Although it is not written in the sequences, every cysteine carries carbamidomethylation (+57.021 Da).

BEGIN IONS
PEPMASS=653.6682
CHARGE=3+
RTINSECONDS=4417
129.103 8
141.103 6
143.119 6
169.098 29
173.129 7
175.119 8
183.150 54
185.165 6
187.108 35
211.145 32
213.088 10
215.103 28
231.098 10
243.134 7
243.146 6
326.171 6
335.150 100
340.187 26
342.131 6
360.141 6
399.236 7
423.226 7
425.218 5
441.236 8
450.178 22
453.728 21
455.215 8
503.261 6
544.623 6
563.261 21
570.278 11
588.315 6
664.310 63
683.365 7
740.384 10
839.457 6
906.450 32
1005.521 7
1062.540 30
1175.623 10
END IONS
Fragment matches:
175.119: y1
335.150: y2
450.178: y3
563.261: y4
664.310: y5
906.450: y6
453.728: y6^2
1005.521: y7
503.261: y7^2
1062.540: y8
1175.623: y9
588.315: y9^2
215.103: b2
187.108: a2
183.150: int. PL-CO
211.145: int. PL
213.088: int. DP
231.098: int. ET
243.134: int. LE
326.171: int. DPL
340.187: int. PLE
342.131: int. ETE-H2O
360.141: int. ETE
399.236: int. GVK(+114.04)
441.236: int. PLET
455.215: int. DPLE
570.278: int. PLETE
683.365: int. PLETEL
Proposed peptides:
1. VDPLETELGVK(+114.04)TLDCR (prob. 0.99)
Modified residues: a diglycine remnant of ubiquitin on K11; Theoretical neutral mass: 1957.9779 Da; Precursor mass error: +2.5 ppm; Share of listed intensity explained: 85%; Bonds covered: 10 of 15; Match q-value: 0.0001; Organism: Homo sapiens

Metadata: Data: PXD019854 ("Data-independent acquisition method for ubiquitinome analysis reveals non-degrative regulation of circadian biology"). Sample species: Homo sapiens. Sample conditions: strain: U2OS; material: cells; treatment: MG132 (proteasome inhibitor); dose: 10 µM; time: 4 h; medium: DMEM with 10% fetal bovine serum; extract: diGly (K-ε-GG) antibody enrichment; fraction: pool P1. The protease used was trypsin. Measured on Q Exactive (HCD).